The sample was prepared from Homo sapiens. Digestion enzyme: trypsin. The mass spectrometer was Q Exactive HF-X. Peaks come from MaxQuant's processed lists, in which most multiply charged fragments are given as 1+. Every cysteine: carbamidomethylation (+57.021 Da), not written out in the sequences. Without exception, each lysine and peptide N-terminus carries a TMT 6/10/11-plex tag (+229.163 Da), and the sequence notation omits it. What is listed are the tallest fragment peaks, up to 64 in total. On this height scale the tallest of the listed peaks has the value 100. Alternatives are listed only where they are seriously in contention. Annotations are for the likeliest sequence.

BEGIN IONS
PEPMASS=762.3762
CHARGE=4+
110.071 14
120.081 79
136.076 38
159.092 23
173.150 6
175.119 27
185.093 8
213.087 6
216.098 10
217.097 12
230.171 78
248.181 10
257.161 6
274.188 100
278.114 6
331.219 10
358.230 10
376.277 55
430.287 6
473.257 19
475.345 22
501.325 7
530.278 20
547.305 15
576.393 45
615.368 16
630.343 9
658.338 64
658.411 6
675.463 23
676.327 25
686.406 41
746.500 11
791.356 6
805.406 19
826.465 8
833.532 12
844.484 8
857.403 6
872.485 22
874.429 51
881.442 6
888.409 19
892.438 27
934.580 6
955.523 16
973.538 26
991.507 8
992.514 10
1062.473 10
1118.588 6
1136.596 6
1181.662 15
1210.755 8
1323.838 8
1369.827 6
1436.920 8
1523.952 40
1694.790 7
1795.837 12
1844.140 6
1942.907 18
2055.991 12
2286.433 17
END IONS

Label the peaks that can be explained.
175.119 y1
274.188 y2
676.327 y6
791.356 y7
888.409 y8
1062.473 y10
1694.790 y13
1795.837 y14
1942.907 y15
2055.991 y16
358.230 b1
473.257 b2
530.278 b3
658.338 b4
805.406 b5
892.438 b6
991.507 b7
257.161 y2-NH3
874.429 b6-H2O
630.343 a4
185.093 int(SP)
213.087 int(PD)
120.081 imm. F
230.171 whole tag
992.514 b7 13C

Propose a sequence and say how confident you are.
{"QDGQFSVLFTKCDSSPDSAEDVR": 0.99}

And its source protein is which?
Alpha-2-HS-glycoprotein (AHSG, P12763, Bos taurus), residues 121 to 143.

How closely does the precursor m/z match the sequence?
The theoretical value, m/z 762.3762, yields a relative error of +0.1 ppm.